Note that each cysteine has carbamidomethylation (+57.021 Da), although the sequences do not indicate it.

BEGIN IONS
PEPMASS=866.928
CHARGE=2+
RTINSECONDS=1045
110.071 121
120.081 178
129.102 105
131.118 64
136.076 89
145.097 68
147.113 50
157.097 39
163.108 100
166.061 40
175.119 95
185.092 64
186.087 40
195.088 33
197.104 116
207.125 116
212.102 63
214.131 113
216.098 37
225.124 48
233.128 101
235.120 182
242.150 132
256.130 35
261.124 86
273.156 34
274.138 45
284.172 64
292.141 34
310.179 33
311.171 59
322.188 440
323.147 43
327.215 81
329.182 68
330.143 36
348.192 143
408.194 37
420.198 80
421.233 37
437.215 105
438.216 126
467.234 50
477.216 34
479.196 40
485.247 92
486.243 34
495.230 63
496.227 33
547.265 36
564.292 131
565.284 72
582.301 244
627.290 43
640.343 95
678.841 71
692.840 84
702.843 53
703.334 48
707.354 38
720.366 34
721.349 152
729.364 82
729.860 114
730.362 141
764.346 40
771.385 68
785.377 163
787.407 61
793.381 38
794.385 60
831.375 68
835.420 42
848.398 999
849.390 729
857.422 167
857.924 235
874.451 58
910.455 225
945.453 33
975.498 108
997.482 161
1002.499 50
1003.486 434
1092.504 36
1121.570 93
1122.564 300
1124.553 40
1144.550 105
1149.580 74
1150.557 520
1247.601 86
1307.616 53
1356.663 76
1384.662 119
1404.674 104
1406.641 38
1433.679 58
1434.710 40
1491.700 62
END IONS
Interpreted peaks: 147.113 y1 +K; 284.172 y2 +H; 421.233 y3 +H; 910.455 y8; 997.482 y9 +S; 1144.550 y10 +F; 1307.616 y11 +Y; 1404.674 y12 +P; 702.843 y12^2; 1491.700 y13 +S; 242.150 b2 +LQ; 329.182 b3 +S; 129.102 y1-18; 225.124 b2-17; 311.171 b3-18; 857.924 precursor-18^2; 110.071 imm(H); 120.081 imm(F); 136.076 imm(Y)
Top hit: LQSPYFSPSASFHHK
Reliability: almost certain
Runners-up: nothing close
Elemental formula: C81H113N21O22
Theoretical neutral mass: 1731.8369 Da
Matched intensity: 18%
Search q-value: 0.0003
Protein's organism: Homo sapiens
Residues the ladder does not order: L1-Q2, P8-F12

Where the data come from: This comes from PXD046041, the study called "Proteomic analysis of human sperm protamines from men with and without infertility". Source organism: Homo sapiens. Sample details: material: sperm; extract: acid-extracted protamines, gel bands of protamine 1 and 2. Digested with trypsin. The mass spectrometer used for acquisition was Orbitrap Fusion Lumos.